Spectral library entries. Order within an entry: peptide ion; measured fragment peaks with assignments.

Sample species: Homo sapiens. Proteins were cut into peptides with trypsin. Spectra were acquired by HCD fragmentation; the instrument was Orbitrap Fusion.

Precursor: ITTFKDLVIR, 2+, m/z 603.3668
84.045 9.16
84.081 16.22 imm K-NH3
86.097 100.00 imm L/I
87.056 3.92
101.071 6.90
102.055 7.34
104.053 15.42
110.071 13.64
113.071 3.48
115.087 3.55
120.081 22.64 imm F
129.102 31.69
130.086 7.29
131.081 9.90
136.076 21.83
141.066 5.45
143.081 2.94
143.117 4.43
147.113 16.58
152.070 5.87
157.133 3.33
159.076 12.54
159.092 3.82
159.112 8.67
169.097 4.38
169.133 3.70
171.113 5.40
173.128 6.54
175.119 18.62 y(1)+
179.118 4.55
183.113 2.49
183.149 5.01
185.093 3.71
185.128 2.55
185.165 3.57
187.071 13.24
187.108 3.66
187.144 15.21 a(2)+
193.096 4.22
197.128 8.21 b(2)-H2O+
198.087 5.17
199.180 5.44
201.123 8.27
203.121 4.82
207.112 9.52
211.144 2.77
213.159 2.62
215.139 13.06 b(2)+
216.097 2.73
217.081 2.84
221.128 5.69
227.175 3.70
229.118 3.15
233.165 3.14
235.109 2.83
242.150 3.26
244.165 14.95
246.182 2.51
249.124 3.12
251.068 10.78
260.197 3.12
261.160 3.76
268.166 2.67
272.165 2.55
277.119 2.48
284.197 2.55
298.176 6.78 b(3)-H2O+
309.181 37.16
318.111 10.15
335.160 9.33
353.171 61.96
372.243 2.76 y(6)++
390.209 2.48
412.226 2.63
445.777 3.94 y(7)++
461.247 8.59
487.298 3.17 y(8)-H2O++
496.300 10.49 y(8)++
500.356 5.31 y(4)+
539.362 2.64
546.824 15.98 y(9)++
560.304 4.69
574.331 12.28
585.347 10.16
601.309 4.17
615.382 12.38 y(5)+
647.336 5.81
687.417 7.61
743.479 10.57 y(6)+
776.380 5.12
788.464 21.80
815.440 3.11
887.543 5.09
888.535 2.57
890.547 8.73 y(7)+
923.444 7.40
991.593 10.24 y(8)+
992.620 4.11
1092.636 2.65 y(9)+
1093.547 3.03
Confidence in the match: confident, 99%

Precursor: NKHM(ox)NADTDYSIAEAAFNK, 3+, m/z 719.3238
155.082 7.01
157.134 4.62 int(IA-CO)
159.092 11.02
169.134 4.56
170.061 5.35
173.093 6.26 int(AE-CO)
173.129 17.58 int(SI-CO)
175.119 14.92
183.150 6.74
185.129 8.59 int(IA)
186.088 5.14 int(NA)
189.088 5.27 int(DT-CO)
197.129 4.96
199.072 5.42 int(DT-H2O)
201.087 5.41 int(AE)
201.124 11.45 int(SI)
213.160 5.04
215.139 6.19
216.099 8.07
217.082 10.44 int(DT)
226.083 12.36
226.120 11.49 b(2)-NH3+
235.109 4.84
243.146 7.93 b(2)+
244.093 9.22
244.130 6.70 y(2)-NH3+
251.103 10.38 int(YS)
260.198 7.54
261.157 24.76 y(2)+
272.125 14.99 int(AEA)
313.189 5.20
317.219 33.33
332.197 10.13
343.163 7.28 int(AEAA)
355.126 10.65
373.137 7.66
373.187 5.02
388.256 21.47
405.178 4.98 b(7)-H2O++
408.225 18.71 y(3)+
414.179 9.84 b(7)++
415.236 4.85
426.273 9.74
432.262 14.96
460.257 31.47
468.211 5.20
479.263 14.35 y(4)+
490.213 8.78
513.212 4.49 b(9)-H2O++
513.711 5.91
522.216 43.44 b(9)++
524.216 7.31
527.240 4.51 b(4)+
528.320 8.63
535.326 27.90
545.347 23.29
550.300 26.71 y(5)+
573.343 16.41
589.749 14.75
594.742 6.55 b(10)-H2O++
603.749 8.81 b(10)++
606.364 7.85
623.285 5.80
630.320 6.22
638.256 20.25 b(11)-H2O++
647.261 12.25 b(11)++
661.332 5.39 y(6)-H2O+
679.344 32.25 y(6)+
689.811 7.00
694.322 12.35
695.308 5.57
701.437 6.05
703.808 5.28 b(12)++
710.353 9.58
712.321 6.90 b(6)+
717.309 8.27
739.825 4.45
750.381 100.00 y(7)+
759.366 8.47
801.286 5.26
823.363 17.50
827.354 8.26 b(7)+
848.397 5.57
863.465 30.41 y(8)+
888.407 11.19
927.464 6.62
928.467 15.14
950.496 39.89 y(9)+
952.404 23.12
979.424 8.02 b(9)-CH4SO+
1037.380 8.55
1043.422 14.09 b(9)+
1065.493 11.88
1113.561 9.91 y(10)+
1194.537 7.88
1211.513 5.08
1228.581 4.67 y(11)+
1275.512 7.68 b(11)-H2O+
1276.513 8.28 b(11)-H2O+ isotope
1293.526 7.02 b(11)+
Confidence in the match: probable, 90%

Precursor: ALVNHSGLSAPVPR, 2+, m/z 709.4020
101.071 20.73
102.055 13.03
110.071 36.58 imm H
115.087 10.03
120.080 22.92
126.055 5.65
127.087 5.46
128.082 6.53
129.066 9.73
129.102 100.00
130.086 24.36
133.060 6.43
136.075 22.92
147.113 37.64
157.133 13.45 a(2)+
158.093 6.16 y(1)-NH3+
159.113 14.85
171.113 7.61
173.092 6.07
173.128 5.62
175.119 41.75 y(1)+
183.149 7.31
185.093 6.20
185.129 20.76 b(2)+
189.087 6.57
199.107 7.94
200.139 6.11
201.123 7.53
204.966 8.99
213.160 5.53
215.139 5.94
216.097 6.50
226.119 5.90
227.102 6.12
228.135 9.55
229.118 5.55
231.098 5.97
240.135 5.88 int(SGL-H2O)
242.150 7.02
244.092 9.54
244.165 7.25
251.067 12.18
252.107 8.18
258.146 5.52 int(SGL)
260.197 6.28
272.171 11.21 y(2)+
303.410 10.44
346.177 6.96
359.119 26.72
387.272 5.89
468.298 8.69 y(4)+
483.320 5.59
510.784 9.61 y(10)++
527.781 9.18
537.227 7.13
539.330 7.40 y(5)+
559.292 7.39 y(11)-NH3++
559.606 6.02
567.804 13.54 y(11)++
584.319 11.52
590.292 9.51
591.296 10.18
594.310 8.99
608.828 6.11 y(12)-NH3++
617.333 10.45 y(12)++
622.324 7.41 b(6)+
626.363 10.93 y(6)+
636.191 8.67
645.335 5.37
660.353 5.45
679.347 6.42 b(7)+
691.340 24.88
691.862 7.15
699.857 24.38
700.348 28.09
700.883 27.82 precursor-NH3++
701.374 9.06
748.394 7.07
796.469 23.13 y(8)+
815.407 22.44
816.409 36.71
828.911 5.88
829.416 6.88
843.394 6.31
861.443 7.56
883.502 46.23 y(9)+
885.416 7.02
889.440 7.03
896.438 6.78
904.413 5.62
922.453 6.55
940.440 7.84
941.965 18.29
942.470 27.16
944.452 7.76
947.490 5.83
971.420 6.47
1020.558 16.76 y(10)+
1030.443 9.51
1134.606 21.26 y(11)+
Confidence in the match: confident, 99%

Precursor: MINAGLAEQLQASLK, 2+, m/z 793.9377
110.071 48.36
120.081 87.99
129.065 15.19
129.102 100.00 y(1)-H2O+
130.087 41.31 y(1)-NH3+
136.075 69.80
143.117 12.88
147.113 71.38 y(1)+
155.081 15.07
157.096 13.95
159.091 18.06
169.097 12.50
173.128 23.25
175.119 40.39
185.091 13.00
185.164 22.51
186.087 32.42
187.106 13.90
187.143 14.72
190.052 13.53
199.071 13.45
199.107 17.14
200.102 26.83
201.122 23.80
211.143 13.63
213.085 14.14
213.158 14.47
215.137 19.32
216.098 37.10
217.136 79.05 a(2)+
225.085 12.49
226.080 13.96
226.153 17.30
227.102 48.52
227.173 14.49
228.133 19.21
242.149 21.32 int(AGL)
243.108 18.32 int(NAG)
244.164 29.18
245.129 28.87 b(2)+
251.068 16.34
258.144 26.95
260.195 40.09 y(2)+
266.150 13.07
274.081 15.18
275.170 13.13
313.185 29.33 int(LQA)
323.206 31.45
326.170 26.32
339.166 12.70
347.227 14.22 y(3)+
353.179 14.28
356.194 15.94 int(INAG)
359.173 31.32 b(3)+
388.124 80.99
388.255 19.00
447.258 12.47
501.339 12.99
507.194 17.69
521.306 16.80
535.191 49.57
538.298 12.80
546.323 12.88 y(5)+
566.367 65.66
580.343 18.32
630.379 15.10
695.410 14.46
713.425 13.89
729.405 12.39
737.407 13.75
749.364 21.27
754.868 12.30
764.355 14.95
775.378 34.67
776.382 44.94
777.352 21.41
779.361 18.61
784.393 15.69
785.369 20.84
787.462 17.53 y(7)+
797.475 33.78
896.550 24.86
916.515 41.24 y(8)+
973.577 14.92
987.549 76.14 y(9)+
988.530 27.59
989.565 13.13
995.523 29.48
1009.629 21.35
1011.491 13.83
1069.571 18.57
1100.621 19.21 y(10)+
1157.653 47.96 y(11)+
1158.638 23.63
1228.681 24.45 y(12)+
1229.701 13.64
1262.709 15.66
1341.787 14.35
1342.737 38.43 y(13)+
1624.932 13.17
Confidence in the match: confident, 99%

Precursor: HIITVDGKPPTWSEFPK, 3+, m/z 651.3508
157.134 11.02
159.077 10.73
159.092 31.44 imm W
159.113 61.32
161.093 11.66
169.134 14.23
171.078 14.70
171.114 13.22
173.093 13.30
173.129 26.35
174.088 12.13
175.120 46.81
185.093 13.57
185.130 15.01
185.166 30.30
186.125 18.65
187.072 10.86
187.109 19.86
187.145 14.56
189.088 17.72
197.130 23.84
199.182 57.22
200.141 11.82
201.088 15.04
201.125 27.92
202.083 20.57
204.135 23.28
207.115 19.33
212.104 18.04
213.161 11.09
215.140 27.67
216.045 12.91
217.083 18.11
223.156 99.29 a(2)+
226.120 15.91
226.156 18.61 y(2)-H2O+
227.176 33.72
228.135 11.15
229.119 12.99
230.114 26.35
244.167 76.20 y(2)+
248.162 21.80
251.151 81.37 b(2)+
275.126 11.32
283.142 24.06
297.157 13.38
298.141 10.89
301.152 13.56 int(DGK)
315.167 21.09
332.195 16.52
346.225 31.09 b(3)-H2O+
364.235 24.62 b(3)+
391.235 12.53 y(3)+
395.230 14.84
440.217 14.89
447.272 12.20 b(4)-H2O+
457.253 12.13
482.312 11.18
496.251 18.30 y(8)++
532.312 16.66
539.267 11.85
542.298 11.61
544.776 88.15 y(9)++
546.343 17.18 b(5)-H2O+
564.352 11.20 b(5)+
610.305 10.81
623.797 13.14
644.414 15.82
645.401 12.85
732.428 40.84
736.397 12.53 b(7)+
757.498 13.09
773.373 12.32
793.392 11.23 y(6)+
817.394 13.46
827.477 13.20
845.383 23.01
845.518 20.05
846.406 15.01
851.451 12.78 y(15)++
858.426 12.55
860.397 38.43
904.471 15.78
925.464 13.70
945.458 12.36
959.511 11.45
960.540 60.20
971.439 13.00
989.443 48.66
991.494 43.44 y(8)+
1057.503 11.99
1058.501 16.28
1059.585 12.11
1069.519 17.14
1073.618 13.48
1088.547 100.00 y(9)+
1102.525 22.72
1172.529 28.99
1189.561 12.16
1246.588 12.25
Confidence in the match: confident, 99%